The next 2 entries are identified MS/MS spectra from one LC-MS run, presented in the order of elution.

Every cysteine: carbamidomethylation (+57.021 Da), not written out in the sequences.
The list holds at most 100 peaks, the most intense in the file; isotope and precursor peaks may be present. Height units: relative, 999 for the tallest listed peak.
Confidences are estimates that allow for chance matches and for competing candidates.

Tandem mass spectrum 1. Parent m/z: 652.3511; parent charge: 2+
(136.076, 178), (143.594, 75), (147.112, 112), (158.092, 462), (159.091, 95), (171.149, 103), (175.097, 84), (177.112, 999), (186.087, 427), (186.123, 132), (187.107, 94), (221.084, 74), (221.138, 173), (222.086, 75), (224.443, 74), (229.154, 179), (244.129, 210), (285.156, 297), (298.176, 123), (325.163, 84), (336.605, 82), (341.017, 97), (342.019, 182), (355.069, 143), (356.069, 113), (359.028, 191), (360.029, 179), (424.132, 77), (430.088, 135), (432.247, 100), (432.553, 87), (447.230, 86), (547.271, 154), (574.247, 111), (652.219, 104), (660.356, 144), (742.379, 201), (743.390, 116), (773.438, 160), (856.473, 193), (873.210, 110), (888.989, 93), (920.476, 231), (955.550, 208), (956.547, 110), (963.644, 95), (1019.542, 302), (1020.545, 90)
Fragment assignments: 158.092 = a2, 186.087 = b2, 1019.542 = y9, 285.156 = b3, 920.476 = y8, 244.129 = y2-H2O, 955.550 = y9-CH4SO, 856.473 = y8-CH4SO, 773.438 = y7, 547.271 = y5, 660.356 = y6, 147.112 = y1, 956.547 = y9-CH4SO iso1, 432.247 = y4, 1020.545 = y9 iso1
Ranking:
1. NAVVM(ox)LLDAVDK - 0.99
Chemical formula: C56H98N14O19S; Calculated monoisotopic mass: 1302.6853 Da; Precursor error: +1.8 ppm; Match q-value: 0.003

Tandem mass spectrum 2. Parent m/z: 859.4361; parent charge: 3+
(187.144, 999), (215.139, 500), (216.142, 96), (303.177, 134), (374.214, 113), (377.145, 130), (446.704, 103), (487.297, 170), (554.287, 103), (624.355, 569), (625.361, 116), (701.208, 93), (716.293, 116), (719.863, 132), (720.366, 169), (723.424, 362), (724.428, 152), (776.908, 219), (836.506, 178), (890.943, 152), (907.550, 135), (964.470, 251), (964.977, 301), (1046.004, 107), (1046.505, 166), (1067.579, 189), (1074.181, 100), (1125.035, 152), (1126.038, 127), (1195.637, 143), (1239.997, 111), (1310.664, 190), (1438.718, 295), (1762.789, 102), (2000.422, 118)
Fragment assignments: 187.144 = a2, 624.355 = y6, 215.139 = b2, 723.424 = y7, 964.977 = y17 2+ iso1, 1438.718 = y13, 964.470 = y17 2+, 1310.664 = y12, 1067.579 = y10, 836.506 = y8, 487.297 = y5, 720.366 = y13 2+ iso1, 1046.505 = y18 2+ iso1, 890.943 = y16 2+, 1125.035 = y20 2+, 724.428 = y7 iso1, 1195.637 = y11, 907.550 = y9, 303.177 = y3, 719.863 = y13 2+, 377.145 = int. FND, 625.361 = y6 iso1, 374.214 = y4, 1046.004 = y18 2+, 216.142 = b2 iso1
Ranking:
1. TLLGTYFNDLQDQCAIVHLAGAR - 0.99
Chemical formula: C113H178N32O35S; Calculated monoisotopic mass: 2575.2853 Da; Precursor error: +0.5 ppm; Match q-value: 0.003

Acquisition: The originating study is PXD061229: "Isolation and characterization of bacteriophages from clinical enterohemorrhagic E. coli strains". Conditions of this sample: organism: Escherichia phage; strain: phi345; material: CsCl-purified phage particles; shiga toxin gene: stx2a present. Digestion of the proteins employed trypsin. Setup: Orbitrap Fusion Lumos, HCD.